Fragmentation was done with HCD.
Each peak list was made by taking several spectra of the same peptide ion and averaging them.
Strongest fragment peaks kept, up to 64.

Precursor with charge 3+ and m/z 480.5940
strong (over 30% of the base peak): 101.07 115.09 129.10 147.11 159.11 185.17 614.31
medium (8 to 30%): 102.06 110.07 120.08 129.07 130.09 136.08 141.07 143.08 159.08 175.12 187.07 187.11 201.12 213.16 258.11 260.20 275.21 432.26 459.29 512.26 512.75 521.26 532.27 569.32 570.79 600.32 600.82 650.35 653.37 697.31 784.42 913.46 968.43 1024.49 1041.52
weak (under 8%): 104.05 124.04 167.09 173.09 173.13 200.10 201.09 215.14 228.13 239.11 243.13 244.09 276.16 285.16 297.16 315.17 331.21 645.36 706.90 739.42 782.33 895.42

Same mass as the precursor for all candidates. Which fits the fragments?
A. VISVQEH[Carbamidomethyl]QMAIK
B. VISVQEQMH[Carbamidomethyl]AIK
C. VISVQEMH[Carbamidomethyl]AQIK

The answer is C.

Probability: 98%
Labelled peaks: 101.07 (immonium Q), 102.06 (immonium E), 104.05 (immonium M), 110.07 (immonium H), 129.10 (y(1)-H2O), 130.09 (y(1)-NH3), 147.11 (y(1)), 185.17 (a(2)), 213.16 (b(2)), 260.20 (y(2)), 297.16 (internal-SVQ-H2O), 315.17 (internal-SVQ), 459.29 (y(4)), 512.26 (y(8)-H2O^2), 512.75 (y(8)-NH3^2), 521.26 (y(8)^2), 570.79 (y(9)^2), 614.31 (y(10)^2), 653.37 (y(5)), 784.42 (y(6)), 913.46 (y(7)), 1024.49 (y(8)-NH3), 1041.52 (y(8))